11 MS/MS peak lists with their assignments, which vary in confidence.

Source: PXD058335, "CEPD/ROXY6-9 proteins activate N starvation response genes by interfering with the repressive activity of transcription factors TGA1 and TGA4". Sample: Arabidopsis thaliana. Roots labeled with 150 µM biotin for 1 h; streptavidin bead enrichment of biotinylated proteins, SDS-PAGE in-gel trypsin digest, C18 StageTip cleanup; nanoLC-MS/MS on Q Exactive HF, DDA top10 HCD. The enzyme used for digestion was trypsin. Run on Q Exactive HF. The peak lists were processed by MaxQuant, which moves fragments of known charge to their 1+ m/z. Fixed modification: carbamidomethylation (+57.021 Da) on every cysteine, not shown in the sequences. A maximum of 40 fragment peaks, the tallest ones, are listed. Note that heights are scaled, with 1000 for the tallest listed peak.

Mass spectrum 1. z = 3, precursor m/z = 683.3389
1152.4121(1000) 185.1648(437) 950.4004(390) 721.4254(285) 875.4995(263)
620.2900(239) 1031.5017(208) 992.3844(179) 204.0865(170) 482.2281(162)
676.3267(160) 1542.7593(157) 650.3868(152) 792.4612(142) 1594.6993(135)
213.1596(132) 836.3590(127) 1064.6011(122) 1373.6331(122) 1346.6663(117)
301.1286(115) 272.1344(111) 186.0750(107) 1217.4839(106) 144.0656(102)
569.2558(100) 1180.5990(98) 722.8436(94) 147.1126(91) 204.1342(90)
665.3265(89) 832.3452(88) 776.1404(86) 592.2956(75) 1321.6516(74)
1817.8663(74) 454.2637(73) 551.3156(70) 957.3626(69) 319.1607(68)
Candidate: [Acetyl]-M[Oxidation]SLGLPVAATVNCADNTGAK
Probability correct: 0.60
Fragment annotation: 950.4004 is y9 | 676.3267 is y7 | 836.3590 is y8 | 1373.6331 is y14-H2O | 147.1126 is y1

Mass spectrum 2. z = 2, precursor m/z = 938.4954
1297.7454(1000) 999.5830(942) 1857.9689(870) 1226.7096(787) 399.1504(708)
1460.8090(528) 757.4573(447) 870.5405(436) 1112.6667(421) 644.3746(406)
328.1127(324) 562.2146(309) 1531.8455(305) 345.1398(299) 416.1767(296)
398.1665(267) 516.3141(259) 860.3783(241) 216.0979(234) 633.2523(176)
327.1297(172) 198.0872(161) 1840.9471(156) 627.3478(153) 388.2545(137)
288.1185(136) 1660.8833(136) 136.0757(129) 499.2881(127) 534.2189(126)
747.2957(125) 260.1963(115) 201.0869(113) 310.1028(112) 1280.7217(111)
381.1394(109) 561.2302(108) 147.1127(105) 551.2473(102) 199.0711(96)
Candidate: QSEAYANIELLQQQIK
Probability correct: 0.99
Mass error: +1.3 ppm
Cleavages seen: 14 of 15
Order not fixed by the main ion series: Q1-S2
Fragment annotation: 1297.7454 is y11 | 999.5830 is y8 | 1226.7096 is y10 | 399.1504 is b4-NH3 | 1460.8090 is y12 | 757.4573 is y6 | 870.5405 is y7 | 1112.6667 is y9 | 644.3746 is y5 | 328.1127 is b3-NH3 | 562.2146 is b5-NH3 | 1531.8455 is y13 | 345.1398 is b3 | 416.1767 is b4 | 398.1665 is b4-H2O | 516.3141 is y4 | 860.3783 is b8-NH3 | 216.0979 is b2 | 633.2523 is b6-NH3 | 327.1297 is b3-H2O | 198.0872 is b2-H2O | 627.3478 is y5-NH3 | 388.2545 is y3 | 288.1185 is int. SEA | 1660.8833 is y14 | 136.0757 is Imm-Y | 499.2881 is y4-NH3 | 747.2957 is b7-NH3 | 260.1963 is y2 | 201.0869 is int. EA | 1280.7217 is y11-NH3 | 561.2302 is b5-H2O | 147.1127 is y1 | 199.0711 is b2-NH3

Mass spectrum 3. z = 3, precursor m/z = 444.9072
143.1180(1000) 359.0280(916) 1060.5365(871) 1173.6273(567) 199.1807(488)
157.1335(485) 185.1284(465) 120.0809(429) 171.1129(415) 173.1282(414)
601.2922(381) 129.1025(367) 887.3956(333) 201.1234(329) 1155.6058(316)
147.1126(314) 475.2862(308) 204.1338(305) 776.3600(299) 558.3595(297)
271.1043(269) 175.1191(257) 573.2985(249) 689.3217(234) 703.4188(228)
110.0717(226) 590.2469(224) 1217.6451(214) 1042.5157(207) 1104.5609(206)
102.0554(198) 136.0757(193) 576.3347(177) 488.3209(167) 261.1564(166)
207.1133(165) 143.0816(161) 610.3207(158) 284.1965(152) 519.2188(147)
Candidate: GILAADESTGTIGK
Probability correct: 0.90
Mass error: +4.9 ppm
Cleavages seen: 6 of 13
Order not fixed by the main ion series: G1-I2, A4-S8, G10-I12
Fragment annotation: 143.1180 is a2 | 171.1129 is b2 | 129.1025 is y1-H2O | 201.1234 is y4-NH3++ | 147.1126 is y1 | 475.2862 is y5 | 204.1338 is y2 | 102.0554 is Imm-E | 576.3347 is y6 | 284.1965 is b3

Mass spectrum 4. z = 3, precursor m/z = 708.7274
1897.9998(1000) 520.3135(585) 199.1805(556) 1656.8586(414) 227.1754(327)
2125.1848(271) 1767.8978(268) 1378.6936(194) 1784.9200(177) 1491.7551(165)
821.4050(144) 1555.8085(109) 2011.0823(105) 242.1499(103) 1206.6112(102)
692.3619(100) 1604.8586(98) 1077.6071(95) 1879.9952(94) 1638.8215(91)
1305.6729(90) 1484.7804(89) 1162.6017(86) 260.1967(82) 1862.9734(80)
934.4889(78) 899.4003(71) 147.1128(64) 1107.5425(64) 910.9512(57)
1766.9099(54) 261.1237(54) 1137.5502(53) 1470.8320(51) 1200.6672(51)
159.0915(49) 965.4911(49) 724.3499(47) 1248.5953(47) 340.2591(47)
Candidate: LILQTAGHKDLLEGDPYLK
Probability correct: 0.99
Mass error: -1.1 ppm
Cleavages seen: 14 of 18
Order not fixed by the main ion series: G7-K9, G14-D15, P16-Y17
Fragment annotation: 1897.9998 is y17 | 520.3135 is y4 | 199.1805 is a2 | 1656.8586 is y15 | 227.1754 is b2 | 1767.8978 is y16-NH3 | 1784.9200 is y16 | 821.4050 is y7 | 1555.8085 is y14 | 2011.0823 is y18 | 242.1499 is int. LQ | 692.3619 is y6 | 1604.8586 is b15 | 1077.6071 is b10 | 1879.9952 is y17-H2O | 1484.7804 is y13 | 1162.6017 is y10 | 260.1967 is y2 | 934.4889 is y8 | 147.1128 is y1 | 1766.9099 is y16-H2O | 261.1237 is int. PY | 340.2591 is b3

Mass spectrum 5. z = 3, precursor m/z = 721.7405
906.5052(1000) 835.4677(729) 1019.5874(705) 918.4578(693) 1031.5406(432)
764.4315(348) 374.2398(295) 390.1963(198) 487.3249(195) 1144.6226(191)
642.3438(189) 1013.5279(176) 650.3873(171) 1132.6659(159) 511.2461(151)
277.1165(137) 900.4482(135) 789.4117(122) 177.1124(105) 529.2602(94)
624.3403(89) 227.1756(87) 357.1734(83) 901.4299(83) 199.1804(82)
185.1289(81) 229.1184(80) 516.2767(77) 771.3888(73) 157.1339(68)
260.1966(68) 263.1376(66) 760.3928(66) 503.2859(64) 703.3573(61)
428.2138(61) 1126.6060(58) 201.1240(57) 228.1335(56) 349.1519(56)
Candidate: IDQATLFELILAANYLNIK
Probability correct: 0.99
Mass error: +0.4 ppm
Cleavages seen: 16 of 18
Protein match: SKP1-like protein 1A (SKP1A, Q39255)
Position in protein: 93-111
Taxon: Arabidopsis thaliana
Order not fixed by the main ion series: I1-D2, I18-K19
Fragment annotation: 906.5052 is y8 | 835.4677 is y7 | 1019.5874 is y9 | 918.4578 is b8 | 1031.5406 is b9 | 764.4315 is y6 | 374.2398 is y3 | 487.3249 is y4 | 1144.6226 is b10 | 642.3438 is b6 | 1013.5279 is b9-H2O | 650.3873 is y5 | 1132.6659 is y10 | 511.2461 is b5-H2O | 277.1165 is int. FE | 900.4482 is b8-H2O | 789.4117 is b7 | 529.2602 is b5 | 624.3403 is b6-H2O | 227.1756 is int. LI | 357.1734 is b3 | 901.4299 is b8-NH3 | 199.1804 is int. LI-CO | 185.1289 is int. LA | 229.1184 is b2 | 157.1339 is int. LA-CO | 260.1966 is y2 | 503.2859 is int. LFEL | 428.2138 is b4 | 1126.6060 is b10-H2O | 201.1240 is a2 | 228.1335 is int. LN | 349.1519 is int. ANY

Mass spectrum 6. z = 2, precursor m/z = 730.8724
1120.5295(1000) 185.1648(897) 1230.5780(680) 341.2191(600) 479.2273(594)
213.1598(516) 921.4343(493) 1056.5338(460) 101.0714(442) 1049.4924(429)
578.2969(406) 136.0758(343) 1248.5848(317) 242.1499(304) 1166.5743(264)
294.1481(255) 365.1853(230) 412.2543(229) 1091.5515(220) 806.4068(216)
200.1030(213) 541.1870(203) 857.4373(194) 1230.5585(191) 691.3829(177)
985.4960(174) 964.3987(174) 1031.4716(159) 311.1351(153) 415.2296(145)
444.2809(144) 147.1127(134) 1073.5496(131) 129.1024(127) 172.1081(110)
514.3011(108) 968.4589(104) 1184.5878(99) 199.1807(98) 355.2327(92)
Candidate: VLQAQDDIVNAM[Oxidation]K
Probability correct: 0.99
Mass error: -2.6 ppm
Cleavages seen: 11 of 12
Order not fixed by the main ion series: V1-L2
Fragment annotation: 1120.5295 is y10 | 185.1648 is a2 | 1230.5780 is y11-H2O | 341.2191 is b3 | 479.2273 is y4 | 213.1598 is b2 | 921.4343 is y8 | 1056.5338 is y10-CH4SO | 101.0714 is Imm-Q | 1049.4924 is y9 | 578.2969 is y5 | 1248.5848 is y11 | 242.1499 is int. LQ | 294.1481 is y2 | 365.1853 is y3 | 412.2543 is b4 | 806.4068 is y7 | 200.1030 is int. QA | 857.4373 is y8-CH4SO | 691.3829 is y6 | 985.4960 is y9-CH4SO | 415.2296 is y4-CH4SO | 147.1127 is y1 | 129.1024 is y1-H2O | 172.1081 is int. QA-CO | 514.3011 is y5-CH4SO | 1184.5878 is y11-CH4SO

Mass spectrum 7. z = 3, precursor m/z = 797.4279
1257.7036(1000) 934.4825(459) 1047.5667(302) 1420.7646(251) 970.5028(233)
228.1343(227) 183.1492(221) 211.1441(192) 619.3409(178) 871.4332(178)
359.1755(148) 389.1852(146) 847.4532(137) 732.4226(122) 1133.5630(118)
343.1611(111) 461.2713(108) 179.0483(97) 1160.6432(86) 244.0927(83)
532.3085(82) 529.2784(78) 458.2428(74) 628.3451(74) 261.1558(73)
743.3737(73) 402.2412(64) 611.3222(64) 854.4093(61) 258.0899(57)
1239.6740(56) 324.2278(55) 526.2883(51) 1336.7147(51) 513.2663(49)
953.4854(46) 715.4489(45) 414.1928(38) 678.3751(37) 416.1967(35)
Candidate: LNMVAVDQVYPLLSDLSASLNK
Probability correct: 0.99
Mass error: +2.3 ppm
Cleavages seen: 18 of 21
Order not fixed by the main ion series: L1-N2, S19-L20, N21-K22
Fragment annotation: 1257.7036 is y12 | 934.4825 is y9 | 1047.5667 is y10 | 1420.7646 is y13 | 970.5028 is b9 | 228.1343 is b2 | 183.1492 is int. PL-CO | 211.1441 is int. PL | 619.3409 is y6 | 871.4332 is b8 | 359.1755 is b3 | 847.4532 is y8 | 732.4226 is y7 | 1133.5630 is b10 | 343.1611 is int. VDQ | 461.2713 is y4 | 1160.6432 is y11 | 244.0927 is int. DQ | 532.3085 is y5 | 529.2784 is b5 | 458.2428 is b4 | 628.3451 is b6 | 261.1558 is y2 | 743.3737 is b7 | 611.3222 is b6-NH3 | 854.4093 is b8-NH3 | 324.2278 is int. PLL | 526.2883 is int. PLLSD | 416.1967 is int. NMVA

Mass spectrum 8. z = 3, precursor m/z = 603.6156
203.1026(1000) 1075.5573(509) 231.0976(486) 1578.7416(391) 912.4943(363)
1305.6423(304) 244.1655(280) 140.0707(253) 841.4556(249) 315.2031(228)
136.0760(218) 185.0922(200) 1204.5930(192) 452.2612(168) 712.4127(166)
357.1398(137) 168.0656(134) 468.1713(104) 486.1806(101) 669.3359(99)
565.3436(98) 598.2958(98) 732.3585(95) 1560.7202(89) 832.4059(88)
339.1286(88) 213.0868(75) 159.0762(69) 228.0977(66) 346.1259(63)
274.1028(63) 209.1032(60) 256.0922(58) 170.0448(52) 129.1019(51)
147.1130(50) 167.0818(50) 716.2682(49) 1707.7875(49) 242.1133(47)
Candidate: TEDGTTEYAEFLHAPK
Probability correct: 0.99
Mass error: -0.8 ppm
Cleavages seen: 14 of 15
Protein match: Phragmoplastin DRP1C (DRP1C, Q8LF21)
Position in protein: 80-95
Taxon: Arabidopsis thaliana
Order not fixed by the main ion series: G4-T5
Fragment annotation: 203.1026 is a2 | 1075.5573 is y9 | 231.0976 is b2 | 1578.7416 is y14 | 912.4943 is y8 | 1305.6423 is y11 | 244.1655 is y2 | 841.4556 is y7 | 315.2031 is y3 | 136.0760 is Imm-Y | 1204.5930 is y10 | 452.2612 is y4 | 712.4127 is y6 | 486.1806 is b5-H2O | 565.3436 is y5 | 732.3585 is y13++ | 1560.7202 is y14-H2O | 213.0868 is b2-H2O | 159.0762 is int. GT | 346.1259 is b3 | 274.1028 is int. DGT | 209.1032 is int. HA | 256.0922 is int. DGT-H2O | 129.1019 is y1-H2O | 147.1130 is y1 | 716.2682 is b7-H2O | 1707.7875 is y15

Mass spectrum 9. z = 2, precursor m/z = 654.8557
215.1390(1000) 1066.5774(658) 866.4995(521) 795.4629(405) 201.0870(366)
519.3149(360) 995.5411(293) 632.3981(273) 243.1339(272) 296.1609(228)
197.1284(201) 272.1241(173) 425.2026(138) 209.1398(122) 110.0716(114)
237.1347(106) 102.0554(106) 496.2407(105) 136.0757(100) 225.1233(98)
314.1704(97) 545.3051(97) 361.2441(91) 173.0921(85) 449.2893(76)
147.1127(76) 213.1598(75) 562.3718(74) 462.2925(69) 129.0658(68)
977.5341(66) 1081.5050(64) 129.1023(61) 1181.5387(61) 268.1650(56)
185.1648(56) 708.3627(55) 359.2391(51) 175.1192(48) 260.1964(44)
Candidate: EIAEAYLGTTIK
Probability correct: 0.99
Mass error: -0.3 ppm
Cleavages seen: 10 of 11
Protein match: Heat shock 70 kDa protein 3 (HSP70-3, O65719)
Position in protein: 133-144
Taxon: Arabidopsis thaliana
Order not fixed by the main ion series: E1-I2
Fragment annotation: 215.1390 is a2 | 1066.5774 is y10 | 866.4995 is y8 | 795.4629 is y7 | 201.0870 is int. AE | 519.3149 is y5 | 995.5411 is y9 | 632.3981 is y6 | 243.1339 is b2 | 296.1609 is b3-H2O | 272.1241 is int. AEA | 425.2026 is b4-H2O | 102.0554 is a1 | 496.2407 is b5-H2O | 136.0757 is Imm-Y | 225.1233 is b2-H2O | 314.1704 is b3 | 361.2441 is y3 | 173.0921 is int. AE-CO | 147.1127 is y1 | 462.2925 is y4 | 977.5341 is y9-H2O | 129.1023 is y1-H2O | 260.1964 is y2

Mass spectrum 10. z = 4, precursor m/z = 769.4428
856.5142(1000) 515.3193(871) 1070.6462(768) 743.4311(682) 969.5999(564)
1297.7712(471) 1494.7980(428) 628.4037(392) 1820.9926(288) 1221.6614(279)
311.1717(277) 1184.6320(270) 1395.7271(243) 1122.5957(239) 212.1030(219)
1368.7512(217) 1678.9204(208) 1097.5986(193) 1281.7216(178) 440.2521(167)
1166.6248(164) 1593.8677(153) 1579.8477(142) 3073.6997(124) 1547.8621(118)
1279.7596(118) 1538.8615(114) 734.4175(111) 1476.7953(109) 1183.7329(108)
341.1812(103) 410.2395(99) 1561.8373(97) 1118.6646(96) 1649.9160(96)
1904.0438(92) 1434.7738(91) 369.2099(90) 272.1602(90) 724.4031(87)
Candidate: AISSVPIHLSIYSPNVVNLTLIDLPGLTK
Probability correct: 0.99
Mass error: -0.2 ppm
Cleavages seen: 14 of 28
Order not fixed by the main ion series: A1-S3, S4-I11, P14-N15, P25-K29
Fragment annotation: 856.5142 is y8 | 515.3193 is y5 | 1070.6462 is y10 | 743.4311 is y7 | 969.5999 is y9 | 1297.7712 is y12 | 628.4037 is y6 | 311.1717 is int. PNV | 212.1030 is int. PN | 1368.7512 is b13 | 1678.9204 is b16 | 1281.7216 is b12 | 440.2521 is b5-H2O | 1579.8477 is b15 | 1279.7596 is y12-H2O | 1183.7329 is y11 | 341.1812 is b4-H2O | 410.2395 is int. PNVV | 1561.8373 is b15-H2O | 1118.6646 is b11 | 272.1602 is b3 | 724.4031 is b14-H2O++

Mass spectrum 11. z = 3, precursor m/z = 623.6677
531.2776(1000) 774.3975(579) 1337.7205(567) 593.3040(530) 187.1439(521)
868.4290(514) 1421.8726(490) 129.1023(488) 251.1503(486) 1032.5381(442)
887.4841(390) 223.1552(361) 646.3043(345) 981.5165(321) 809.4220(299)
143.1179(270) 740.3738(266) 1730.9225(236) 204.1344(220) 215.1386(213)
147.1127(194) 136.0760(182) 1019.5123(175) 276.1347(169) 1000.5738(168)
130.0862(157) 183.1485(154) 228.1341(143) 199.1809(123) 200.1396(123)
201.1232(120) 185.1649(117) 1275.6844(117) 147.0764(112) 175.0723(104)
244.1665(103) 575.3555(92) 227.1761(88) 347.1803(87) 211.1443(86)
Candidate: HLNLDFQLIKDPETGK isolated at M+1
Probability correct: 0.90
Cleavages seen: 11 of 15
Order not fixed by the main ion series: N3-D5, P12-T14
Fragment annotation: 531.2776 is y5 | 774.3975 is y7 | 1337.7205 is b11 | 593.3040 is b5 | 868.4290 is b7 | 129.1023 is y1-H2O | 251.1503 is b2 | 887.4841 is y8 | 223.1552 is a2 | 646.3043 is y6 | 981.5165 is b8 | 809.4220 is y14++ | 740.3738 is b6 | 1730.9225 is y15 | 204.1344 is y2 | 147.1127 is y1 | 276.1347 is int. FQ | 1000.5738 is y9 | 130.0862 is y1-NH3 | 228.1341 is int. LN | 199.1809 is int. LI-CO | 200.1396 is int. LN-CO | 1275.6844 is y11 | 227.1761 is int. LI | 347.1803 is b3-H2O